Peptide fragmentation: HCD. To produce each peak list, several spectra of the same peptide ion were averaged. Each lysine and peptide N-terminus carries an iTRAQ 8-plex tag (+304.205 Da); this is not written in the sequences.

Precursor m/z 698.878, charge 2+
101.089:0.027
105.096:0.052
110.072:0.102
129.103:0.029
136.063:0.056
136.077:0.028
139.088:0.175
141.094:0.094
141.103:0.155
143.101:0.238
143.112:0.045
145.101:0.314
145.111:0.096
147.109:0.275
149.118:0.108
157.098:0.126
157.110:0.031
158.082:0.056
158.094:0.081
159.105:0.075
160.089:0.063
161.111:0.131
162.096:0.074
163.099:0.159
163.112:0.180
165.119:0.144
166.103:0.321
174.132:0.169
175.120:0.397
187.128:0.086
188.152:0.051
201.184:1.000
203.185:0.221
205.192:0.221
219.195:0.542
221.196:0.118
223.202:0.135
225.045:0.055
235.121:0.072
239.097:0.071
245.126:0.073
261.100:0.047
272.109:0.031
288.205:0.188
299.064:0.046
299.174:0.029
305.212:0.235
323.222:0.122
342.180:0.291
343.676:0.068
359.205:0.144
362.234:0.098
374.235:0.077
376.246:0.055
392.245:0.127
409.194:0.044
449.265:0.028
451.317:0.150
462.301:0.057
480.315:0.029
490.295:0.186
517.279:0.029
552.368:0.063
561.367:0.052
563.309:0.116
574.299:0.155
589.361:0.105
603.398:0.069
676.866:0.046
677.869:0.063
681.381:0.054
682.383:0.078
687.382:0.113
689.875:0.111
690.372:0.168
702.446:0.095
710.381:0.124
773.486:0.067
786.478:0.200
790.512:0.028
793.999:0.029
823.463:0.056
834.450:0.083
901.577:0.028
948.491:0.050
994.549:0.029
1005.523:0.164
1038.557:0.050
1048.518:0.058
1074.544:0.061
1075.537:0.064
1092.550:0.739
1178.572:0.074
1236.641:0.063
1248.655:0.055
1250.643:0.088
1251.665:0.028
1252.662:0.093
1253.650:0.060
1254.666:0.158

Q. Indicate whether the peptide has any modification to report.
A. None to report.

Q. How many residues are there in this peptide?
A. 11 residues.

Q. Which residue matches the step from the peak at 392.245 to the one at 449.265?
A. Gap of 57.020 observed, consistent with residue mass 57.021 for glycine (G).

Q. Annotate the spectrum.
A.
- 175.120: y1
- 342.180: y3-NH3
- 305.212: cleaved tag
- 690.372: precursor-NH3^2
- 1005.523: y10
- 574.299: y6
- 359.205: y3
- 392.245: b1
- 710.381: b4
- 563.309: b3
- 687.382: y7
- 689.875: precursor-H2O^2
- 834.450: y8
- 158.094: y1-NH3
- 682.383: a4
- 245.126: y2-NH3
- 823.463: b5
- 948.491: y9
- 1038.557: b8
- 157.110: y1-H2O
- 517.279: y5
- 449.265: b2

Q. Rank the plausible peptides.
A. SGNFLGGTPSR, 0.99

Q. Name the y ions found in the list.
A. y1, y3, y5, y6, y7, y8, y9 and y10.

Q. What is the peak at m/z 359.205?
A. m/z 359.205 is assigned as y3, that is, the last 3 residues (PSR), charge 1+.

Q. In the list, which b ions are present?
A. b1, b2, b3, b4, b5 and b8.